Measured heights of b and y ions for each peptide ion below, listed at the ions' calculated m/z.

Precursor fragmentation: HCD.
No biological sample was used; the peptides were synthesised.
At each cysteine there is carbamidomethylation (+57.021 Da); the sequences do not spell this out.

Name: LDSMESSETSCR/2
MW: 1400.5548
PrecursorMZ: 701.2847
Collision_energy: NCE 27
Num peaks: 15
175.119 42 y1
229.118 270 b2
316.150 266 b3
335.150 44 y2
422.182 89 y3
523.229 229 y4
576.233 88 b5
587.229 110 y10^2
652.272 157 y5
739.304 425 y6
826.336 999 y7
955.379 657 y8
1086.419 233 y9
1173.451 392 y10
1288.478 165 y11

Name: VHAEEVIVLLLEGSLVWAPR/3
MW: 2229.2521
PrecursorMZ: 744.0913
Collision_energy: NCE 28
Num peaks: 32
175.119 123 y1
237.135 72 b2
272.172 561 y2
308.172 18 b3
343.209 759 y3
389.708 67 b7^2
439.243 544 b8^2
495.785 831 b9^2
529.288 774 y4
552.327 732 b10^2
564.314 20 y10^2
566.257 49 b5
608.869 354 b11^2
628.357 793 y5
665.325 208 b6
673.390 199 b12^2
701.901 109 b13^2
741.441 219 y6
745.417 87 b14^2
778.409 417 b7
801.959 37 b15^2
828.473 304 y7
877.478 802 b8
885.494 999 y8
944.533 41 b17^2
990.562 726 b9
1014.537 658 y9
1103.646 371 b10
1127.621 305 y10
1216.730 48 b11
1240.705 113 y11
1345.773 16 b12

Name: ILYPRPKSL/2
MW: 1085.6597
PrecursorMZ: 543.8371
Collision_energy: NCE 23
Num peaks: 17
132.102 22 y1
219.134 92 y2
227.175 665 b2
349.221 36 y6^2
390.239 207 b3
430.753 805 y7^2
434.774 21 b7^2
444.282 24 y4
478.290 91 b8^2
487.292 281 b4
487.295 281 y8^2
600.383 24 y5
643.393 45 b5
697.436 999 y6
860.499 980 y7
868.540 115 b7
973.583 152 y8

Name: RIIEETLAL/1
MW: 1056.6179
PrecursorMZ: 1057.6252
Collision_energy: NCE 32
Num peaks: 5
512.319 861 b4
641.362 999 b5
742.409 197 b6
855.493 438 b7
926.531 614 b8

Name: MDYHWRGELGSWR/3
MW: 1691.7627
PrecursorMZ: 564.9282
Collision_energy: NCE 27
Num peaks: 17
175.119 93 y1
247.075 224 b2
410.138 25 b3
445.192 73 b6^2
448.230 31 y3
480.754 152 y8^2
505.252 137 y4
538.224 119 b8^2
547.197 63 b4
573.794 999 y9^2
594.766 42 b9^2
618.336 119 y5
642.323 614 y10^2
723.855 610 y11^2
747.378 28 y6
781.368 779 y12^2
804.400 102 y7

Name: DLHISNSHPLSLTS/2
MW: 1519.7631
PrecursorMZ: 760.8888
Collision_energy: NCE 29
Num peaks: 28
106.050 26 y1
207.098 129 y2
229.118 44 b2
320.182 15 y3
366.177 999 b3
407.214 26 y4
452.717 237 b8^2
478.246 89 y9^2
479.261 271 b4
501.244 69 b9^2
520.298 16 y5
557.786 279 b10^2
566.293 74 b5
601.302 327 b11^2
617.350 353 y6
646.833 293 y12^2
657.844 109 b12^2
680.336 52 b6
703.375 73 y13^2
708.367 162 b13^2
754.409 26 y7
767.368 93 b7
841.441 30 y8
904.427 226 b8
955.484 36 y9
1042.516 241 y10
1114.564 43 b10
1155.600 163 y11

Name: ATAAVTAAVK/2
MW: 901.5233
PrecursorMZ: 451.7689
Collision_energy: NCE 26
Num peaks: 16
147.113 91 y1
173.092 364 b2
244.129 95 b3
246.181 30 y2
294.689 26 y6^2
315.166 102 b4
317.218 34 y3
365.727 46 y8^2
388.255 55 y4
414.235 61 b5
416.250 59 y9^2
489.303 314 y5
588.372 433 y6
659.409 584 y7
730.446 999 y8
831.493 41 y9

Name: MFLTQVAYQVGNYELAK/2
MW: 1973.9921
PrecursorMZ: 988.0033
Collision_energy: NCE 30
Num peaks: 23
147.113 163 y1
218.150 361 y2
279.116 999 b2
331.234 248 y3
392.200 372 b3
460.277 182 y4
493.248 206 b4
511.269 18 y9^2
621.307 140 b5
623.340 191 y5
720.375 145 b6
737.383 160 y6
791.412 72 b7
794.404 778 y7
893.473 481 y8
1021.531 261 y9
1082.534 21 b9
1184.595 511 y10
1238.624 28 b11
1255.632 831 y11
1354.700 269 y12
1482.759 72 y13
1583.806 81 y14

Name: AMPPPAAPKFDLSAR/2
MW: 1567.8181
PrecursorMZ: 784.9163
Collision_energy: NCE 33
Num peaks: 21
175.119 86 y1
203.085 55 b2
300.138 18 b3
333.188 16 y3
446.272 123 y4
467.261 35 y8^2
502.780 36 y9^2
538.298 22 y10^2
561.299 13 y5
586.825 320 y11^2
635.351 999 y12^2
636.317 12 b7
683.878 851 y13^2
708.367 25 y6
836.462 16 y7
933.515 286 y8
1004.552 78 y9
1075.589 52 y10
1172.642 440 y11
1269.695 253 y12
1366.748 61 y13

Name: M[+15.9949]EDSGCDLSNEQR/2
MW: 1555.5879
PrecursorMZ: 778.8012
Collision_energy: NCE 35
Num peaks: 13
175.119 462 y1
277.085 426 b2
303.178 373 y2
392.112 311 b3
432.220 159 y3
546.263 269 y4
633.295 999 y5
746.379 684 y6
861.406 556 y7
1021.437 444 y8
1078.458 625 y9
1165.490 797 y10
1280.517 559 y11

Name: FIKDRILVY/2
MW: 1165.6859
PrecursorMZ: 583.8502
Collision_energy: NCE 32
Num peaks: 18
182.081 252 y1
261.160 94 b2
281.150 106 y2
330.695 69 b5^2
387.237 75 b6^2
443.779 182 b7^2
453.774 178 y7^2
493.313 120 b8^2
504.282 12 b4
510.316 54 y8^2
660.383 54 b5
663.419 83 y5
773.467 73 b6
778.446 255 y6
886.551 251 b7
906.541 999 y7
985.619 118 b8
1019.625 83 y8